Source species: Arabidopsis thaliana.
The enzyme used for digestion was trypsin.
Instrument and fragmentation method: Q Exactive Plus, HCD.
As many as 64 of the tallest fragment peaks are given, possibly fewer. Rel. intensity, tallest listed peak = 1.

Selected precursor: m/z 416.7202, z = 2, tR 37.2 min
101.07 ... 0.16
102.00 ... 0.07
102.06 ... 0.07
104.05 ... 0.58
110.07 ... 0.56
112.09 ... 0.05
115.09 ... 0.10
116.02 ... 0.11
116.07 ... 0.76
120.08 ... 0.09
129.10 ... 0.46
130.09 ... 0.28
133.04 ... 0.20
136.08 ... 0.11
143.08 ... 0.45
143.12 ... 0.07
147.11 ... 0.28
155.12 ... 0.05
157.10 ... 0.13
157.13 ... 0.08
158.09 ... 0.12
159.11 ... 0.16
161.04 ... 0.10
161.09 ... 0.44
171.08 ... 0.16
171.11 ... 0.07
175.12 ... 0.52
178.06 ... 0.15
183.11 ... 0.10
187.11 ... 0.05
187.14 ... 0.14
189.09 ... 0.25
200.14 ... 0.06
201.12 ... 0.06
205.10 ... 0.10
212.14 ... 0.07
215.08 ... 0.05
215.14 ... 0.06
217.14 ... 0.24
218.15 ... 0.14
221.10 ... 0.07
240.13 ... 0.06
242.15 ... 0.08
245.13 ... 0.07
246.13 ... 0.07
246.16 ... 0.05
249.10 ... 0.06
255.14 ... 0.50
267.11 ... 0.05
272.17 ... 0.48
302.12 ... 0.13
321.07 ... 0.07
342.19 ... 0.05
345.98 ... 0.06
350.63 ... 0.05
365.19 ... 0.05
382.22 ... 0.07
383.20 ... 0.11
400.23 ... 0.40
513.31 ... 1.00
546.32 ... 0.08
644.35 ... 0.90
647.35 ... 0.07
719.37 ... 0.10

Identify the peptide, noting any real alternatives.
1) STMLQPR, probability 0.99

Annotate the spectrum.
101.07 [imm. Q] | 104.05 [imm. M] | 112.09 [imm. R-NH3] | 158.09 [y1-NH3] | 161.09 [a2] | 171.08 [b2-H2O] | 175.12 [y1] | 189.09 [b2] | 217.14 [int. ML-CO] | 242.15 [int. LQ] | 245.13 [int. ML] | 255.14 [y2-NH3] | 272.17 [y2] | 302.12 [b3-H2O] | 382.22 [y3-H2O] | 383.20 [y3-NH3] | 400.23 [y3] | 513.31 [y4] | 644.35 [y5]